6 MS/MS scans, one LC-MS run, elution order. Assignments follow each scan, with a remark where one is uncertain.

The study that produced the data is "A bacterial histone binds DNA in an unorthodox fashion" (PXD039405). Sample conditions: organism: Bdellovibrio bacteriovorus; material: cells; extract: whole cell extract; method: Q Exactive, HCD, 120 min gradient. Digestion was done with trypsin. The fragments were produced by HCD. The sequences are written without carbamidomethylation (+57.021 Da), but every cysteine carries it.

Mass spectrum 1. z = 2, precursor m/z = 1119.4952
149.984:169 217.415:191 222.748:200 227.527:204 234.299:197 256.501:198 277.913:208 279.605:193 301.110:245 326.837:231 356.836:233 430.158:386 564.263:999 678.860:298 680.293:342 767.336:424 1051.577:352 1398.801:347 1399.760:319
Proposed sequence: GDQEIHSLM(ox)DSMQAISQDSK picked at isotope +2
P(correct): 0.45
Next best: GDQEIHSLMDSM(ox)QAISQDSK picked at isotope +2 (0.35)
Positional isomers that this scan does not fully resolve.
Annotation for the first candidate: b3 at 301.110; b4 at 430.158; y5 at 564.263; b6 at 680.293; b7 at 767.336

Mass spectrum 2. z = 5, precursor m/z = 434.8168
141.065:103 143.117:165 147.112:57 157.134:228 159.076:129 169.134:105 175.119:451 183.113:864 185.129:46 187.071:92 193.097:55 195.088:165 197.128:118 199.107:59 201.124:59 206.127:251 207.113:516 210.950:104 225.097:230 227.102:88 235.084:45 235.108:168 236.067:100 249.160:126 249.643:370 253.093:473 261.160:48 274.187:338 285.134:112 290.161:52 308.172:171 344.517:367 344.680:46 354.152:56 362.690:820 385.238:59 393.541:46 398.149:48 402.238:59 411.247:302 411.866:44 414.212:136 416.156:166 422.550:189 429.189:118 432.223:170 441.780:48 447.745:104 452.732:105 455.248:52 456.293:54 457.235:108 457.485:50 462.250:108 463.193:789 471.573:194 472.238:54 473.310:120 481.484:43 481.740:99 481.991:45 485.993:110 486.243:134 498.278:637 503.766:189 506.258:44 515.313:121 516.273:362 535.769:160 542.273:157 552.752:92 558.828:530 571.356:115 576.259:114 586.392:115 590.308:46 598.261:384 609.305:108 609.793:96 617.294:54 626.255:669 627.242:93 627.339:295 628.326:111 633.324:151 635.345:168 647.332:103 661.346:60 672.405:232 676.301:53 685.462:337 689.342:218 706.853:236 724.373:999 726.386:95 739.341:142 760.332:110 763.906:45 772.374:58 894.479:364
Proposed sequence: EVDHYLFSFHGLPESHVR picked at isotope +1
P(correct): 0.99
Formula: C100H141N27O28
Theoretical neutral mass: 2168.0439 Da
Bond coverage: 11 of 17
Annotation: y1 at 175.119; internal HG at 195.088; internal PE-CO at 199.107; a2 at 201.124; y3++ at 206.127; internal FS-CO at 207.113; internal SH at 225.097; internal PE at 227.102; internal FS at 235.108; y4++ at 249.643; internal DH at 253.093; internal LF at 261.160; y2 at 274.187; internal FH at 285.134; internal HGL at 308.172; y9+++ at 344.517; y6++ at 362.690; y10+++ at 393.541; y3 at 411.247; internal HYL at 414.212; internal DHY at 416.156; y11+++ at 422.550; internal SFHG at 429.189; y8++ at 447.745; b4-H2O at 463.193; y12+++ at 471.573; y4 at 498.278; y9++ at 516.273; y15+++ at 609.305; b5-H2O at 626.255; y11++ at 633.324; y12++ at 706.853; y6 at 724.373; b6-H2O at 739.341; y8 at 894.479

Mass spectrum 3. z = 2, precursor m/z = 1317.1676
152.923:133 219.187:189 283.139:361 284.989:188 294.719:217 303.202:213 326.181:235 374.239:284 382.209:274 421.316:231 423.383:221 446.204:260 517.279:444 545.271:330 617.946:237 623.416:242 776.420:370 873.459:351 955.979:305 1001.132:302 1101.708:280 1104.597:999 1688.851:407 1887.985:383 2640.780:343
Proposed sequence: YPANVVTQAGNDAQVTQVSDVTAGVK picked at isotope +1
P(correct): 0.90
Formula: C112H182N32O41
Theoretical neutral mass: 2631.3140 Da
Bond coverage: 8 of 25
Annotation: internal PAN at 283.139; y3 at 303.202; y4 at 374.239; internal PANV at 382.209; b4 at 446.204; a5 at 517.279; b5 at 545.271; y8 at 776.420; b8 at 873.459; y11 at 1104.597; y17 at 1688.851

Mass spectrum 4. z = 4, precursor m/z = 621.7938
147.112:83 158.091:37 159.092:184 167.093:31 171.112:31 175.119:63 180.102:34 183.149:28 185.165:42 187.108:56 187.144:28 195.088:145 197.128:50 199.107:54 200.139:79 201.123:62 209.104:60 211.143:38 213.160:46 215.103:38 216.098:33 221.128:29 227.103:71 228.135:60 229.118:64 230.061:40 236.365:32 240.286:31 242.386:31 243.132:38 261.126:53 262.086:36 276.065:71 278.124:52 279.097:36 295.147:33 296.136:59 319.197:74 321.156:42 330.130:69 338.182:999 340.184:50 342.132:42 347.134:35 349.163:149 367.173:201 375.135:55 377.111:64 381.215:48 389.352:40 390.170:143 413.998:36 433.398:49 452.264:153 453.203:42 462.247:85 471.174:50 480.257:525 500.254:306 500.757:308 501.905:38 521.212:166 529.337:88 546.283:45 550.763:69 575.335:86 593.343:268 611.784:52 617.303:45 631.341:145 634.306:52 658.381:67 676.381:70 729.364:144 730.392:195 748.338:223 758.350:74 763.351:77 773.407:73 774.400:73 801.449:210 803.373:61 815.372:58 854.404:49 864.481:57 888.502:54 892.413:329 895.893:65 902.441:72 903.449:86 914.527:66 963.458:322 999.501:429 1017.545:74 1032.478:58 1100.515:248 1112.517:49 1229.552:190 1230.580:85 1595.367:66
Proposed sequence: GHTAILTCDVWEHAYYIDYR picked at isotope +1
P(correct): 0.99
Formula: C113H159N29O33S
Theoretical neutral mass: 2482.1376 Da
Bond coverage: 14 of 19
Annotation: y1-NH3 at 158.091; immonium W at 159.092; a2 at 167.093; y1 at 175.119; internal DV-CO at 187.108; b2 at 195.088; internal ID-CO at 201.123; internal HA at 209.104; internal DV at 215.103; internal ID at 229.118; internal TC at 262.086; internal CD at 276.065; b3-H2O at 278.124; internal DY at 279.097; b3 at 296.136; y2-NH3 at 321.156; y2 at 338.182; b4-H2O at 349.163; b4 at 367.173; internal CDV at 375.135; internal TCD at 377.111; a5 at 452.264; y3 at 453.203; b5-H2O at 462.247; b5 at 480.257; y8++ at 550.763; b6-H2O at 575.335; b6 at 593.343; b7-H2O at 676.381; y5 at 729.364; y12++ at 815.372; y6 at 892.413; y7 at 963.458; y8 at 1100.515; y9 at 1229.552

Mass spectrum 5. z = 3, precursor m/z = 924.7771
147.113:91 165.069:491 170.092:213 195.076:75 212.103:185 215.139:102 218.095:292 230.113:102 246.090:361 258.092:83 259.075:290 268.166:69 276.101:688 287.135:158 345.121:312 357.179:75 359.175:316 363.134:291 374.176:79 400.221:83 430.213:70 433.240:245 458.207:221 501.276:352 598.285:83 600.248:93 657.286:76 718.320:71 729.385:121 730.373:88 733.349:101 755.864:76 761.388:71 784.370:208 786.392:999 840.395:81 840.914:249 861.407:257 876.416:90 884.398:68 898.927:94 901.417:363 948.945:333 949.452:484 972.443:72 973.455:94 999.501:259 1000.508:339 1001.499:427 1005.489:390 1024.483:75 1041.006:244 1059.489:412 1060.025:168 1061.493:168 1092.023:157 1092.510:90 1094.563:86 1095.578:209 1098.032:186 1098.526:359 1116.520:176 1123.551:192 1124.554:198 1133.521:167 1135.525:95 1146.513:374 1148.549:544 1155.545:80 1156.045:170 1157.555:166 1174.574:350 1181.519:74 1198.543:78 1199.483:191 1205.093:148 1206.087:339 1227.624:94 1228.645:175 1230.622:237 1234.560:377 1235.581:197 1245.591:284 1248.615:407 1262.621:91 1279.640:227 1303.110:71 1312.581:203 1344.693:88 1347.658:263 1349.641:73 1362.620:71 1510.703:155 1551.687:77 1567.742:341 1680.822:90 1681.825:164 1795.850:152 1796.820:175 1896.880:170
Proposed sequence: M(ox)QSITNALTDLGYLTQEDRGDGTQK picked at isotope +1
P(correct): 0.99
Formula: C114H187N33O45S
Theoretical neutral mass: 2770.3080 Da
Bond coverage: 19 of 24
Annotation: y1 at 147.113; b2-CH4SO at 212.103; b2-H2O at 258.092; b2-NH3 at 259.075; b2 at 276.101; internal TNA at 287.135; b3-H2O at 345.121; b3 at 363.134; internal ITNA at 400.221; y4 at 433.240; b4-H2O at 458.207; y13++ at 755.864; y7 at 761.388; y14++ at 784.370; y15++ at 840.914; y8 at 876.416; y17++ at 948.945; y17++ isotope at 949.452; y18++ at 1005.489; y19++ at 1041.006; y20++ at 1098.032; y20++ isotope at 1098.526; y10 at 1133.521; y21++ at 1148.549; b22++ at 1198.543; y22++ at 1205.093; y11 at 1234.560; y23++ at 1248.615; y12 at 1347.658; y13 at 1510.703; y14 at 1567.742; y15 at 1680.822; y15 isotope at 1681.825; y16 at 1795.850; y17 at 1896.880

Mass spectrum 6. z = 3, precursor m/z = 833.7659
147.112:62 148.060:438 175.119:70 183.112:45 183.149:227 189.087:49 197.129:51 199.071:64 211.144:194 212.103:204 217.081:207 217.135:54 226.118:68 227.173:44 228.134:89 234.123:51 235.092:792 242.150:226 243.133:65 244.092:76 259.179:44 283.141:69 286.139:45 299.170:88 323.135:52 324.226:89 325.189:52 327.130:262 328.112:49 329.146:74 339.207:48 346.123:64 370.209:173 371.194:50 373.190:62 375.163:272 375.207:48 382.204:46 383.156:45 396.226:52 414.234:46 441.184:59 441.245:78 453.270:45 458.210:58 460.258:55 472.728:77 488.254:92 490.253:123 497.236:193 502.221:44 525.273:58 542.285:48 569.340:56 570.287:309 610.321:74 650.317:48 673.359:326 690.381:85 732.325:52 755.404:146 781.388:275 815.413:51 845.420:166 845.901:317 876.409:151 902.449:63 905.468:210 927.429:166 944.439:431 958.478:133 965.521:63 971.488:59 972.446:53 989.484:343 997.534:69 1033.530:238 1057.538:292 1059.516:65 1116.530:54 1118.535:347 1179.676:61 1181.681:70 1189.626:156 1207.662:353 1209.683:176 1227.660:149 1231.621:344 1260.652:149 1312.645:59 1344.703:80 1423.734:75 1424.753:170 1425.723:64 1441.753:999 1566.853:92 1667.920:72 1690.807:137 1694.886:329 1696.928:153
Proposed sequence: AGLQAEPNYLPLLELRDQLESE picked at isotope +1
P(correct): 0.99
Formula: C110H176N28O38
Theoretical neutral mass: 2497.2700 Da
Bond coverage: 14 of 21
Annotation: y1 at 148.060; internal LP-CO at 183.149; internal LP at 211.144; internal PN at 212.103; y2-H2O at 217.081; y2 at 235.092; b3 at 242.150; internal LE at 243.133; internal DQ at 244.092; internal GLQ at 299.170; internal LPL at 324.226; internal QAE at 329.146; y3-H2O at 346.123; b4 at 370.209; internal QLE at 371.194; internal PNY at 375.163; b5 at 441.245; internal PLLE at 453.270; internal PNYL at 488.254; b6 at 570.287; b7-NH3 at 650.317; b8 at 781.388; y7 at 876.409; b9-NH3 at 927.429; b9 at 944.439; y8-H2O at 971.488; y8 at 989.484; b10 at 1057.538; y9 at 1118.535; y10 at 1231.621; y11 at 1344.703; y12-H2O at 1423.734; y12 at 1441.753